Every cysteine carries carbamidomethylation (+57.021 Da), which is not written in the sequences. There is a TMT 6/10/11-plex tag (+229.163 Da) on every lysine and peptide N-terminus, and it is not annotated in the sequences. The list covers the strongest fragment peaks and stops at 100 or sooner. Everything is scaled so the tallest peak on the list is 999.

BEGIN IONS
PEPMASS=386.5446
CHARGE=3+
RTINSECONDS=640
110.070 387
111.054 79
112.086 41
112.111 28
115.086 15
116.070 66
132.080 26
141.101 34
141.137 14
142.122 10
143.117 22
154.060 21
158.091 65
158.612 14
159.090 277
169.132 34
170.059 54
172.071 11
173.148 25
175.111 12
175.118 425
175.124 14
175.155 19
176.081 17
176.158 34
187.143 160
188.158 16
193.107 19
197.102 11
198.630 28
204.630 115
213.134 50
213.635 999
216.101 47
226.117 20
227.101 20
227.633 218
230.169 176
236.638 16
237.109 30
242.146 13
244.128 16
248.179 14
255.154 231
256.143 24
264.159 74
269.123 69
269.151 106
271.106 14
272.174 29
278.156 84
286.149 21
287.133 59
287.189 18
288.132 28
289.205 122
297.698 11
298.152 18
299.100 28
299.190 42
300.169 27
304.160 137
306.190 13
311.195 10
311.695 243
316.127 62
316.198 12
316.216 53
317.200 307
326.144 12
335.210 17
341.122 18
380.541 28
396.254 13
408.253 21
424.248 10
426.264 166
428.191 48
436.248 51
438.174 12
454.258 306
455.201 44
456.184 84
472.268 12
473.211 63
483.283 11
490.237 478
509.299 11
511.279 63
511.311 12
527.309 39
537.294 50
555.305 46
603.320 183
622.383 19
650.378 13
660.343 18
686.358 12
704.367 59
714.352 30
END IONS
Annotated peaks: {"y(3)": 490.237, "y(1)": 175.118, "imm H": 110.070, "b(1)": 317.200, "b(2)": 454.258, "imm W": 159.090, "b(2)^2+": 227.633, "y(4)": 603.320, "cleaved tag": 230.169, "a(2)": 426.264, "y(2)": 304.160, "a(1)": 289.205, "b(3)-18^2+": 269.151, "b(3)^2+": 278.156, "y(1)-17": 158.091, "y(3)-17": 473.211, "internal WE": 316.127, "y(5)": 704.367, "y(2)-17": 287.133, "b(2)-18": 436.248, "b(3)-18": 537.294, "b(3)": 555.305, "imm R-17": 112.086, "a(3)": 527.309, "y(3)-17^2+": 237.109, "internal IW-28": 272.174, "precursor-18^3+": 380.541, "internal WE-28": 288.132, "internal IW": 300.169, "y(2)-18": 286.149, "b(4)-18": 650.378, "y(5)-18": 686.358}
Putative peptide: SHTIWER
Match confidence: secure
Modifications: only the fixed ones
Matched intensity: 55%
Backbone bonds with an ion: 6 of 6
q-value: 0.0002

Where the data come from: They suggest casein labelled with tandem mass tags (TMT) and measured in four runs, possibly as a method or standard test. The protease here was trypsin. These are HCD spectra.